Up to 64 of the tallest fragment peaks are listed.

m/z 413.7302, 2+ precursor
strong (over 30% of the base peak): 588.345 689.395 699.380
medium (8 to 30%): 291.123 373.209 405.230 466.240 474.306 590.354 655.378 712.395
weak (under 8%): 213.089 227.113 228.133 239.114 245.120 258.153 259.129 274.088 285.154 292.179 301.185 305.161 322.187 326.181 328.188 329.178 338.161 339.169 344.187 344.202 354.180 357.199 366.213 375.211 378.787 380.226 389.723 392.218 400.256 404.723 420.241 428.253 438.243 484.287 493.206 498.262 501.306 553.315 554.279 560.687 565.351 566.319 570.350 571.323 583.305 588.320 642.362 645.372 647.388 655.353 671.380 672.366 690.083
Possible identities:
1) HTNLVSR	99%
Monoisotopic mass: 825.4457 Da; Precursor error: +0.2 ppm; Share of listed intensity explained: 47%; Bond coverage: 4 of 6; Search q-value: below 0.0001; Protein: Epoxyqueuosine reductase (queG, A0A0H3CD15); Protein positions: 166-172; Species: Caulobacter vibrioides; Precursor neutral mass: 825.446 Da
Fragment ions:
| m/z | ion |
|---|---|
| 228.133 | internal-NL |
| 239.114 | b2 |
| 245.120 | y2-NH3 |
| 344.187 | y3-NH3 |
| 404.723 | parent-H2O²⁺ |
| 428.253 | internal-TNLV |
| 438.243 | a4 |
| 466.240 | b4 |
| 474.306 | y4 |
| 571.323 | y5-NH3 |
| 588.345 | y5 |
| 671.380 | y6-H2O |
| 672.366 | y6-NH3 |
| 689.395 | y6 |
Further peaks fit a co-eluting peptide: IGPGKPKE (2+, m/z 413.25): y3 373.209, y4 501.306, y6 655.378, y7 712.395

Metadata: Sample origin: Caulobacter vibrioides NA1000. The sample: strain: NA1000; material: whole cells. Protein cleavage by trypsin. Spectra were acquired on timsTOF Pro.